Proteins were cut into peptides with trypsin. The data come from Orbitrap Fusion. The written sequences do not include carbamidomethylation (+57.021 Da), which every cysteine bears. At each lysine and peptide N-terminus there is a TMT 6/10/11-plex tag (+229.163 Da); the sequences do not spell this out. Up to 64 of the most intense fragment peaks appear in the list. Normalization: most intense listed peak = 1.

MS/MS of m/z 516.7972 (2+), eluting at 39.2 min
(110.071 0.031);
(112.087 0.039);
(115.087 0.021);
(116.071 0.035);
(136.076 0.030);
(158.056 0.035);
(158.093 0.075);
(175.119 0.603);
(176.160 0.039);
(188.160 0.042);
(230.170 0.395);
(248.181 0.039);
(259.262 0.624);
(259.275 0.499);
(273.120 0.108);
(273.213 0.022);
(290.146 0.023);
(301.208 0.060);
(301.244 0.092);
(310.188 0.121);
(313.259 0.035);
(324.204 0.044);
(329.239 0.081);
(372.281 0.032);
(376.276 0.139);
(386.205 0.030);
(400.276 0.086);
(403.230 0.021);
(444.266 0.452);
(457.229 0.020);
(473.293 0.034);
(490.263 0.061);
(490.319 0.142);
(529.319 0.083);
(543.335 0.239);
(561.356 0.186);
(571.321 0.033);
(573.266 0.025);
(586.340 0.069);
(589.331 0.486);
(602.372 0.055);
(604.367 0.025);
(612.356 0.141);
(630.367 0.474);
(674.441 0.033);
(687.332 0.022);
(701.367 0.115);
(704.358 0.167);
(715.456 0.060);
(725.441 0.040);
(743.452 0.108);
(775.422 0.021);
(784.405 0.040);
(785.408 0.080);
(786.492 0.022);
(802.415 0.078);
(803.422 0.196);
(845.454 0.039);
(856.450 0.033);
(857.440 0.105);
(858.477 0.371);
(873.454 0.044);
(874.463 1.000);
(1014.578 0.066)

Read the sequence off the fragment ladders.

The neutral mass of the precursor (m/z 516.7972, 2+) is 1031.580 Da.

Here is the y series, read from the C-terminus and starting from water plus a proton (19.018):
y1 175.119: +156.101 = R
y2 290.146: +115.027 = D
y3 403.230: +113.084 = L/I
y4 490.263: +87.033 = S
y5 589.331: +99.068 = V
y6 704.358: +115.027 = D
Last y -> MH+ (whole peptide): 328.23 = V with the terminal +229.16

From a start of one proton (1.007), the b ions read from the N-terminal end:
b1 329.239: +328.232 = V with the terminal +229.16
b2 444.266: +115.027 = D
b3 543.335: +99.069 = V
b4 630.367: +87.032 = S
b5 743.452: +113.085 = L/I
b6 858.477: +115.025 = D
Last b ion to MH+ minus water: 156.10 = R

Sequence matched: VDVSIDR (theoretical mass 1031.581 Da). Telling L from I takes more than these masses.

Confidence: confident
Assignments: 112.087 -> immonium R-17, 158.093 -> y(1)-17, 175.119 -> y(1), 230.170 -> cleaved tag, 273.120 -> y(2)-17, 290.146 -> y(2), 301.244 -> a(1), 329.239 -> b(1), 386.205 -> y(3)-17, 403.230 -> y(3), 444.266 -> b(2), 490.263 -> y(4), 543.335 -> b(3), 571.321 -> y(5)-18, 589.331 -> y(5), 602.372 -> a(4), 612.356 -> b(4)-18, 630.367 -> b(4), 687.332 -> y(6)-17, 704.358 -> y(6), 715.456 -> a(5), 725.441 -> b(5)-18, 743.452 -> b(5), 858.477 -> b(6)